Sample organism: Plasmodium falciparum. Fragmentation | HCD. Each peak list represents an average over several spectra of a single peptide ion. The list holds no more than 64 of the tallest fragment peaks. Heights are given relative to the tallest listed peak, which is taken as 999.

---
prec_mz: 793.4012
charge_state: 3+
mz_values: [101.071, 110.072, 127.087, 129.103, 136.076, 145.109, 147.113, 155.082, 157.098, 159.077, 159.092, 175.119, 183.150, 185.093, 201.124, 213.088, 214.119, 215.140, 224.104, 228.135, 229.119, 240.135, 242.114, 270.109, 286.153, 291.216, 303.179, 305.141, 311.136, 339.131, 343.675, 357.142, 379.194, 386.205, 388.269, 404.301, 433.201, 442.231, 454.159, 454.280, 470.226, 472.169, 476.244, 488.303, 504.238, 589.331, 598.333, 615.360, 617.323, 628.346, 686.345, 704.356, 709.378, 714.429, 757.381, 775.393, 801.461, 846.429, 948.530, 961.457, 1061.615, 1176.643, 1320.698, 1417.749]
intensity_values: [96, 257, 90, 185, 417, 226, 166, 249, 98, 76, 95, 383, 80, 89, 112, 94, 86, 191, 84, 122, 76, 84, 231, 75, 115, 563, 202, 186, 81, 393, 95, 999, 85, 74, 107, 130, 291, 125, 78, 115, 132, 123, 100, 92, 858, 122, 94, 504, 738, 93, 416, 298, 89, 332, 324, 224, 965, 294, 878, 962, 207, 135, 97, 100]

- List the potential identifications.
  [+144.1021]-C[+57.0215]QALSAADPGSDLFSVQALQR (0.99)

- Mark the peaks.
  357.142 int DPGS; 801.461 y7; 961.457 b8; 948.530 y8; 504.238 b3; 617.323 b4; 615.360 y5; 686.345 b5-H2O; 175.119 y1; 714.429 y6; 757.381 b6-H2O; 704.356 b5; 846.429 b7; 433.201 b2; 155.082 int PG; 242.114 int PGS; 145.109 cleaved tag; 775.393 b6; 1061.615 y9; 303.179 y2; 305.141 b1; 1176.643 y10; 470.226 int PGSDL; 589.331 a4; 228.135 int VQ; 286.153 y2-NH3; 201.124 int LS; 476.244 a3; 1417.749 y13; 1320.698 y12; 101.071 imm. Q; 598.333 y5-NH3; 213.088 int DP; 127.087 int PG-CO; 185.093 int DP-CO; 709.378 y13(2+); 224.104 int PGS-H2O; 159.077 int SA; 229.119 int DL; 270.109 int DPG; 386.205 int SVQA

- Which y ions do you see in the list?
  y1, y2, y5, y6, y7, y8, y9, y10, y12 and y13.

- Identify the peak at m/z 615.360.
  At m/z 615.360 the ion is y5, which denotes the last 5 residues (QALQR), charge 1+.

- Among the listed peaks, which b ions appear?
  b1, b2, b3, b4, b5, b6, b7 and b8.